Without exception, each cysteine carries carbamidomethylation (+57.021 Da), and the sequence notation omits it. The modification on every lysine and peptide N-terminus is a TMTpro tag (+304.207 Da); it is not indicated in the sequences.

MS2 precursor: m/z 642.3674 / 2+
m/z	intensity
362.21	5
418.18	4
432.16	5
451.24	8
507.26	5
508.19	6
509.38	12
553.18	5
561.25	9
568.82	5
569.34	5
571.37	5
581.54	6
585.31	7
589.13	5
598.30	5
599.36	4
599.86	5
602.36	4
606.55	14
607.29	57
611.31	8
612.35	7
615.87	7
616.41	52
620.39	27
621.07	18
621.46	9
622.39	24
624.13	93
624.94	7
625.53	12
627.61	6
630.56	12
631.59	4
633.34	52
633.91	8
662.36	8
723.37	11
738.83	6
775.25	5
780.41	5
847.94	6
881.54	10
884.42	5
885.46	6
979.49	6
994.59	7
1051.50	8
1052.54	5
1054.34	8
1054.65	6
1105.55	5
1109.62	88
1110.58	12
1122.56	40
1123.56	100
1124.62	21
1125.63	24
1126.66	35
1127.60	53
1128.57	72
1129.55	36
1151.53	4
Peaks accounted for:
561.25 → y5
662.36 → y6
362.21 → b1
509.38 → b2
622.39 → b3
723.37 → b4
780.41 → b5
881.54 → b6
994.59 → b7
1109.62 → b8
633.34 → parent-H2O^2
1110.58 → b8 M+1
Proposed peptide: GFLTGTLDR (prob. 99%)
Formula: C51[13C]7H95N13[15N]2O17 | Mass error: -0.3 ppm | Matched intensity: 22% | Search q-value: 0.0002 | Protein: Aldo-keto reductase (KY5_0368, A0A291Q1L5) | Residues: 208-216 | Taxon: Streptomyces formicae | Order not fixed by the main ion series: none

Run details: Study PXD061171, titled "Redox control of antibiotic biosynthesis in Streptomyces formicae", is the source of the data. This sample is of Streptomyces formicae origin. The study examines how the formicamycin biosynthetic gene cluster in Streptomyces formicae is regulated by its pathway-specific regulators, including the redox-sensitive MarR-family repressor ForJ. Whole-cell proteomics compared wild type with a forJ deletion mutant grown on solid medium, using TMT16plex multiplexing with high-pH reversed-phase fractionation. Experimental condition: material: whole-cell biomass; medium: SFM agar; time: 5 days growth. The proteins were cleaved with trypsin. Instrument and fragmentation method: Orbitrap Eclipse, CID. Expect fragment mass errors of up to 0.5 m/z.